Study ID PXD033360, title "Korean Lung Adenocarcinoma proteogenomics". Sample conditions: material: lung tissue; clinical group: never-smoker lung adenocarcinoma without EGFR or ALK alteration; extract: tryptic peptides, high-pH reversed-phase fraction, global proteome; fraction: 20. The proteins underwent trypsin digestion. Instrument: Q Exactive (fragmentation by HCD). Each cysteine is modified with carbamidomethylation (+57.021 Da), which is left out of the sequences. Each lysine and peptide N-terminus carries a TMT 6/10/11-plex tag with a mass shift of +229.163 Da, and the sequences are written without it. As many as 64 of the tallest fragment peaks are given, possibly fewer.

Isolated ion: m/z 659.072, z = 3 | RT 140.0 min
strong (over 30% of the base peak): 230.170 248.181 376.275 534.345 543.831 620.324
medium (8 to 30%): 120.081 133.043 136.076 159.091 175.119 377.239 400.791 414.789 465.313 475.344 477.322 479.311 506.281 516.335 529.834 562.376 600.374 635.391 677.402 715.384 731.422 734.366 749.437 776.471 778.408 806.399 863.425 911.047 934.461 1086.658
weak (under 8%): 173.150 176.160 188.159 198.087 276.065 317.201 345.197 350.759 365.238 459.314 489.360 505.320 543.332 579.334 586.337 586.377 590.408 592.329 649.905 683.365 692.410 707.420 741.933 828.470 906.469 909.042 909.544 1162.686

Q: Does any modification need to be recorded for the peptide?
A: Yes. Mods: deamidation on N8.

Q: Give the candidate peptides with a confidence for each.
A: KLQEEIVN[Deamidated]SVK, probability 0.99

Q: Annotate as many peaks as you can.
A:
* 376.28 = y1
* 475.34 = y2
* 562.38 = y3
* 677.40 = y4
* 776.47 = y5
* 350.76 = b2(2+)
* 414.79 = b3(2+)
* 479.31 = b4(2+)
* 1086.66 = b5
* 543.83 = b5(2+)
* 600.37 = b6(2+)
* 649.91 = b7(2+)
* 707.42 = b8(2+)
* 741.93 = b9-H2O(2+)
* 230.17 = intact tag

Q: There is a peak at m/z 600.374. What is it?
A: Ion: b6(2+). m/z: 600.374. Corresponds to the first 6 residues (KLQEEI), charge 2+.

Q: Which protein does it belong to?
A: Iron-sulfur clusters transporter ABCB7, mitochondrial (ABCB7, O75027), residues 735 to 745.